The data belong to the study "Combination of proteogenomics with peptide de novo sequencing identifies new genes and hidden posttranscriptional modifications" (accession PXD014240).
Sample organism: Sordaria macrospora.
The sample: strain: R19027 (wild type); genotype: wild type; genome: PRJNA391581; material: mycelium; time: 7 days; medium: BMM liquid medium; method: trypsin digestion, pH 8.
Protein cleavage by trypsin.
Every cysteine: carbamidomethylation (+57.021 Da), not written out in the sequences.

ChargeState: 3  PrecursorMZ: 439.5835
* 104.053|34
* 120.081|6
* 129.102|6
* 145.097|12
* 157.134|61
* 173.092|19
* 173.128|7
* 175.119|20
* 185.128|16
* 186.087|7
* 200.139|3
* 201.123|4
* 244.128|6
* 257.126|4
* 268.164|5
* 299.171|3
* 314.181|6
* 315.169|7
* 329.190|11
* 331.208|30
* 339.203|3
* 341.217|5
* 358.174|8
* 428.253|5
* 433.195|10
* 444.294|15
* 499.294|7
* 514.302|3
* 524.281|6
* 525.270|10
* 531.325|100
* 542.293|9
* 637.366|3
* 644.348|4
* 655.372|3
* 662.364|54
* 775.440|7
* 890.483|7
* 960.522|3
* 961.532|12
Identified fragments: imm M at 104.053 | internal TA-CO at 145.097 | a2 at 157.134 | internal TA at 173.092 | internal SL-CO at 173.128 | y1 at 175.119 | b2 at 185.128 | internal AN at 186.087 | internal SL at 201.123 | internal TAA at 244.128 | internal AAN at 257.126 | b3-H2O at 268.164 | internal ANI at 299.171 | y3-NH3 at 314.181 | y3 at 331.208 | b4-H2O at 339.203 | internal TAAN at 358.174 | b5 at 428.253 | y4 at 444.294 | y5-NH3 at 514.302 | b6-H2O at 524.281 | b6-NH3 at 525.270 | y5 at 531.325 | b6 at 542.293 | b7-H2O at 637.366 | y6-H2O at 644.348 | b7 at 655.372 | y6 at 662.364 | y7 at 775.440 | y9 at 960.522
Match: AITAANIMSLGVR, confident, 99%
Modified residues: none; Chemical formula: C56H101N17O17S; Monoisotopic mass: 1315.7282 Da; Mass error: +0.4 ppm; Explained intensity: 87%; Protein: Proteasome alpha-type subunits domain-containing protein (SMACR_05500, A0A8S9A1W0); Taxon: Sordaria macrospora; Precursor neutral mass: 1315.729 Da; Order taken from the database: A1-I2, T3-A4, G11-V12